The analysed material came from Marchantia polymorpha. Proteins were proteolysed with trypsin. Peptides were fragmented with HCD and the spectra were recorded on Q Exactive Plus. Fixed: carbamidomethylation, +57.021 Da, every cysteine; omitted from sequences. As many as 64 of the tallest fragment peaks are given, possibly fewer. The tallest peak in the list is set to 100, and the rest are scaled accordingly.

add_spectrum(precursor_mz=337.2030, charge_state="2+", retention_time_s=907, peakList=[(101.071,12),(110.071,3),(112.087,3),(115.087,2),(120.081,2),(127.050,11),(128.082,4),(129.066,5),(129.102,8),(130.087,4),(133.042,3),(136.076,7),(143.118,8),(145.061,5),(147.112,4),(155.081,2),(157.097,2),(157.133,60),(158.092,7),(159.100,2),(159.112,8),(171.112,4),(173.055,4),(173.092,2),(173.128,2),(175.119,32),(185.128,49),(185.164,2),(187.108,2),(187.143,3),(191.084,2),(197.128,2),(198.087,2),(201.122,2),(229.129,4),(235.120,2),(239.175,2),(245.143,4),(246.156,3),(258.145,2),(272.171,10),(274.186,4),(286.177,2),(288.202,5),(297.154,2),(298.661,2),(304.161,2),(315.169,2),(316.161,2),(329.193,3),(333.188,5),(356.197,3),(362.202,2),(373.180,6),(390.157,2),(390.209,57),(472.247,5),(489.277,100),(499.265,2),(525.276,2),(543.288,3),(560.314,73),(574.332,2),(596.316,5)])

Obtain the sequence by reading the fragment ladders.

Precursor m/z 337.2030, charge 2+, neutral mass 672.391 Da.

y series, reading in from the C-terminus, initial value water plus a proton (19.018):
y1 175.119: +156.101 = R
y2 246.156: +71.037 = A
y3 333.188: +87.032 = S
y4 390.209: +57.021 = G
y5 489.277: +99.068 = V
y6 560.314: +71.037 = A
MH+ minus the last y ion: 113.08 = L/I

Match = IAVGSAR, mass (calc.) = 672.392 Da. These steps cannot tell L from I.

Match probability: 0.99
Interpreted peaks:
Imm-R-NH3	112.087
int GS-H2O	127.050
int VG-CO	129.102
int AV-CO	143.118
int GS	145.061
int VG	157.097
a2	157.133
y1-NH3	158.092
int AV	171.112
y1	175.119
b2	185.128
y2-NH3	229.129
y5++	245.143
y2	246.156
y3-NH3	316.161
y3	333.188
y4-NH3	373.180
y4	390.209
y5-NH3	472.247
y5	489.277
y6-NH3	543.288
y6	560.314